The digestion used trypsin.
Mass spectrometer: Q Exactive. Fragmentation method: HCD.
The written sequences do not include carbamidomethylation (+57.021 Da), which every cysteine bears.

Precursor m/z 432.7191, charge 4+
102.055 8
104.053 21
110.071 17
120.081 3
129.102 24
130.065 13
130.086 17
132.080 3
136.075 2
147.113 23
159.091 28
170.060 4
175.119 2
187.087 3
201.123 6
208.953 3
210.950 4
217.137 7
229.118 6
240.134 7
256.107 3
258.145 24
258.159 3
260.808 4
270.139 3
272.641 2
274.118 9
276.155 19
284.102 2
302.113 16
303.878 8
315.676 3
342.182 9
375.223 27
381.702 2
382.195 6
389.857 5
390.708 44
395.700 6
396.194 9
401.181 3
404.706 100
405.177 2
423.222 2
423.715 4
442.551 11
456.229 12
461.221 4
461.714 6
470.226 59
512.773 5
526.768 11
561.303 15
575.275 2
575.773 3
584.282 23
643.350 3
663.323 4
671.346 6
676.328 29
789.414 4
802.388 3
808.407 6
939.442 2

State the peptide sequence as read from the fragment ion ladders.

Given a precursor m/z of 432.7191 and a charge of 4+, the neutral mass equals 1726.847 Da.

Take water plus a proton (19.018) as the start and read the y series from the C-terminus:
y1 147.113: +128.095 = K
y2 276.155: +129.042 = E
y3 375.223: +99.068 = V
y4 561.303: +186.080 = W
y5 676.328: +115.025 = maybe D
y6 789.414: +113.086 = L/I
Delta (MH+ - last y): 938.44 = an unread stretch

b series from the N-terminal end, starting value H+ (1.007):
b ion 671.346: +670.339 = an unread stretch
b ion 808.407: +137.061 = H
b ion 939.442: +131.035 = M

Reading, N- to C-terminus: [gap 670.339]HML[gap 115.025]WVEK (unresolved stretches are given as masses). L = Leu or Ile.

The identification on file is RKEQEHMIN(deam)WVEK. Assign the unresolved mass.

RKEQE weighs 670.340, for the gap of 670.339.
N(deam) weighs 115.027, for the gap of 115.025.
Its calculated mass is 1726.846 Da, and the precursor gives 1726.847.

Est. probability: 99%
Peak identities: 102.055 immonium E | 104.053 immonium M | 110.071 immonium H | 129.102 y1-H2O+ | 130.086 y1-NH3+ | 147.113 y1+ | 159.091 immonium W | 201.123 internal-IN(deam)-CO | 229.118 internal-IN(deam) | 258.145 y2-H2O+ | 270.139 b6+++ | 272.641 y4-NH3++ | 274.118 internal-N(deam)W-CO | 276.155 y2+ | 302.113 internal-N(deam)W | 375.223 y3+ | 389.857 b9+++ | 395.700 b6-H2O++ | 396.194 y9+++ | 401.181 internal-N(deam)WV | 404.706 b6++ | 461.221 b7-H2O++ | 461.714 b7-NH3++ | 470.226 b7++ | 526.768 b8++ | 561.303 y4+ | 575.275 b9-H2O++ | 575.773 b9-NH3++ | 584.282 b9++ | 643.350 a5+ | 671.346 b5+ | 676.328 y5+ | 789.414 y6+ | 808.407 b6+ | 939.442 b7+